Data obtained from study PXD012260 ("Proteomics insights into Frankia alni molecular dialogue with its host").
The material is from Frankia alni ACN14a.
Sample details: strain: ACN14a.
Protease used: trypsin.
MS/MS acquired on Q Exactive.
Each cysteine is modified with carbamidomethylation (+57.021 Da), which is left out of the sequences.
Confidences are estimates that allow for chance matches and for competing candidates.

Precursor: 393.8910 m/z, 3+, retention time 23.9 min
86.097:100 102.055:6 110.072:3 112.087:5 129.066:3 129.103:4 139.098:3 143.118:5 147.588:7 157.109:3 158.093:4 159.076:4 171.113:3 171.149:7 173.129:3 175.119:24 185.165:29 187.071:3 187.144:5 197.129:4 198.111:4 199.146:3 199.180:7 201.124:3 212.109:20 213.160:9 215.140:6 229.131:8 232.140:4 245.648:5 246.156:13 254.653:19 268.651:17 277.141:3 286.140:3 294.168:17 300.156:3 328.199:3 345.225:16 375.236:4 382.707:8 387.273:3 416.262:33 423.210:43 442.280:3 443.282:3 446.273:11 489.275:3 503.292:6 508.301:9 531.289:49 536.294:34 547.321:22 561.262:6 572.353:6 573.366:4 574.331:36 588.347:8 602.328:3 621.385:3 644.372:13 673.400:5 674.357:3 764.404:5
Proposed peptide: RHELLDAVAR
Estimated confidence: 99%
Other candidates: -
PTMs: none
Molecular formula: C50H86N18O15
Precursor mass error: -0.7 ppm
Bond coverage: 8 of 9
Protein: Oxidoreductase (FRAAL3015, Q0RLE5)
Residues: 357-366
Precursor neutral mass: 1178.651 Da
Residues the ladder does not order: R1-H2
Labelled peaks: immonium L/I = 86.097; immonium E = 102.055; immonium H = 110.072; immonium R-NH3 = 112.087; int. AV-CO = 143.118; b2++ = 147.588; y1-H2O = 157.109; y1-NH3 = 158.093; int. DA-CO = 159.076; int. AV = 171.113; y1 = 175.119; int. DA = 187.071; b3++ = 212.109; y2-NH3 = 229.131; y2 = 246.156; b4++ = 268.651; b2-NH3 = 277.141; int. DAV = 286.140; b2 = 294.168; int. LDA = 300.156; y3-NH3 = 328.199; y3 = 345.225; b6++ = 382.707; y4 = 416.262; b3 = 423.210; a4 = 508.301; y5 = 531.289; b4 = 536.294; y6 = 644.372; b6 = 764.404